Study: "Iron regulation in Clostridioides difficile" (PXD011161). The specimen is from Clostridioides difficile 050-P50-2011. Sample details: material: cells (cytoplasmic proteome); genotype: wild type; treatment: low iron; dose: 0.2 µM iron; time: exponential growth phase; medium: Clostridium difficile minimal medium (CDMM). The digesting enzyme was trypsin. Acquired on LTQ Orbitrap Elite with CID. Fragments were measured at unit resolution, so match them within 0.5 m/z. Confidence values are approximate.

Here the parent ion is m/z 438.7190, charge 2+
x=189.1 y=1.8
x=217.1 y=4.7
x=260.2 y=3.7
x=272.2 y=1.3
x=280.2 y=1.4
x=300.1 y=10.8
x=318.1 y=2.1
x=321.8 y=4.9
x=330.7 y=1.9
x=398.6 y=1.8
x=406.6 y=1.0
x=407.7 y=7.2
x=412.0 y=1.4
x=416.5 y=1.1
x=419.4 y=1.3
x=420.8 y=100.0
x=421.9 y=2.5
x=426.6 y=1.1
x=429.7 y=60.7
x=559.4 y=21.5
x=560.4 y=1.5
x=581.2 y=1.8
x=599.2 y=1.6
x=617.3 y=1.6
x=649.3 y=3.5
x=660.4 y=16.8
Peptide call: DTTPSDIK
How sure: 90%
Lower-ranked matches: none
Mods: none
Molecular formula: C36H61N9O16
Calculated monoisotopic mass: 875.4236 Da
Precursor mass error: -0.2 ppm
Intensity explained: 49%
Order not fixed by the main ion series: D1-T2, P4-D6, I7-K8
Labelled peaks:
x=189.1 y=1.8 ?
x=217.1 y=4.7 b2
x=260.2 y=3.7 y2
x=272.2 y=1.3 ?
x=280.2 y=1.4 ?
x=300.1 y=10.8 b3-H2O
x=318.1 y=2.1 b3
x=321.8 y=4.9 y6-H2O 2+
x=330.7 y=1.9 ?
x=398.6 y=1.8 ?
x=406.6 y=1.0 ?
x=407.7 y=7.2 ?
x=412.0 y=1.4 ?
x=416.5 y=1.1 ?
x=419.4 y=1.3 ?
x=420.8 y=100.0 ?
x=421.9 y=2.5 ?
x=426.6 y=1.1 ?
x=429.7 y=60.7 parent-H2O 2+
x=559.4 y=21.5 y5
x=560.4 y=1.5 y5 isotope
x=581.2 y=1.8 ?
x=599.2 y=1.6 ?
x=617.3 y=1.6 ?
x=649.3 y=3.5 ?
x=660.4 y=16.8 y6